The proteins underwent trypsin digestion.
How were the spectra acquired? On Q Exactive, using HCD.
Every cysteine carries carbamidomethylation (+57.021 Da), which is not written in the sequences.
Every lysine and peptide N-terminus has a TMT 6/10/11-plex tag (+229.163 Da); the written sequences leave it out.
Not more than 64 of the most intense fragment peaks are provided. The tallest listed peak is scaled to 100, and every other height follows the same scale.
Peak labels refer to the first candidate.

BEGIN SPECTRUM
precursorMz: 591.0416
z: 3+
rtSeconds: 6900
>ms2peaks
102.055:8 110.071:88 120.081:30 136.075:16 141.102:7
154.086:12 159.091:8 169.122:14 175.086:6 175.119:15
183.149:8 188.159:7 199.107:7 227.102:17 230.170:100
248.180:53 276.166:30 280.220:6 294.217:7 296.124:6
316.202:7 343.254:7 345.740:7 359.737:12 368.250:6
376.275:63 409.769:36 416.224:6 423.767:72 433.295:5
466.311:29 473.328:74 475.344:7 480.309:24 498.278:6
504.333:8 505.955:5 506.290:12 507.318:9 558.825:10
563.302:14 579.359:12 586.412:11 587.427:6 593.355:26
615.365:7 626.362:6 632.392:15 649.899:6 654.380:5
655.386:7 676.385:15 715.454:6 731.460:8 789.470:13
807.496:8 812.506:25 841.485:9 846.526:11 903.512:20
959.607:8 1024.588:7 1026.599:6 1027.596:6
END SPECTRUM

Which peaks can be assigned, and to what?
376.275 [y1 +K], 473.328 [y2 +P], 586.412 [y3 +L], 715.454 [y4 +E], 812.506 [y5 +P], 587.427 [b1 +K], 294.217 [b1 2+], 359.737 [b2 2+ +M], 846.526 [b3 +Q], 423.767 [b3 2+], 959.607 [b4 +L], 480.309 [b4 2+], 593.355 [b6 2+ +PE], 649.899 [b7 2+ +L], 102.055 [imm E], 230.170 [intact tag]

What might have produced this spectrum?
KMQLPELPK, probability 99%

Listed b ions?
b1, b2, b3, b4, b6 and b7.